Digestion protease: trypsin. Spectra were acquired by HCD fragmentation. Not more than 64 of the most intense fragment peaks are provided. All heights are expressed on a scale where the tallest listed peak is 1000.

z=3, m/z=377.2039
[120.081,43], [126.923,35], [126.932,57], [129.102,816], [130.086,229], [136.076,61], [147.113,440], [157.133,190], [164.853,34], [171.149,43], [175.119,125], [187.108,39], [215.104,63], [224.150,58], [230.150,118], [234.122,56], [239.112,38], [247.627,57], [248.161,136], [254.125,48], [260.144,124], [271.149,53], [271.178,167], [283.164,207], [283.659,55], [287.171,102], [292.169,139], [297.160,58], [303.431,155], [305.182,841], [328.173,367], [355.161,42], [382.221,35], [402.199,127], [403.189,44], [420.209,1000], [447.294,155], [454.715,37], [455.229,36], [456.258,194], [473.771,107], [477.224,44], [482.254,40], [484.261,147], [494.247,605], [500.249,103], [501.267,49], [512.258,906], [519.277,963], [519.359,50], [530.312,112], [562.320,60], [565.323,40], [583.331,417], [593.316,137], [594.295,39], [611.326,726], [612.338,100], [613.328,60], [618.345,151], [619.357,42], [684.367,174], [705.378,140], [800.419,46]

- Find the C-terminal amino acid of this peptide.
  Lysine [K].

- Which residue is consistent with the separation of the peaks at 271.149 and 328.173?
  They sit 57.024 apart, and that matches glycine (G) (residue mass 57.021).

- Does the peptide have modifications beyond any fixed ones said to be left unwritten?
  The answer is no.

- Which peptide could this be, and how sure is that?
  NRGPSVVDGTK
Confidence: very high

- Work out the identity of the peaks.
  - 420.209: y4
- 519.277: y5
- 512.258: b5
- 305.182: y3
- 129.102: y1-H2O
- 611.326: b6
- 494.247: b5-H2O
- 147.113: y1
- 583.331: a6
- 328.173: b3
- 130.086: y1-NH3
- 618.345: y6
- 484.261: a5
- 705.378: y7
- 593.316: b6-H2O
- 248.161: y2
- 402.199: y4-H2O
- 260.144: y5++
- 230.150: y2-H2O
- 287.171: y3-H2O
- 215.104: int. VD
- 297.160: b6-H2O++
- 247.627: b5-H2O++
- 271.149: b2
- 501.267: y5-H2O
- 254.125: b2-NH3
- 594.295: b6-NH3
- 187.108: int. SV

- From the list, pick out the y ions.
  y1, y2, y3, y4, y5, y6 and y7.

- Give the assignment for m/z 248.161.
  m/z 248.161 represents y2, namely the last 2 residues (TK), charge 1+.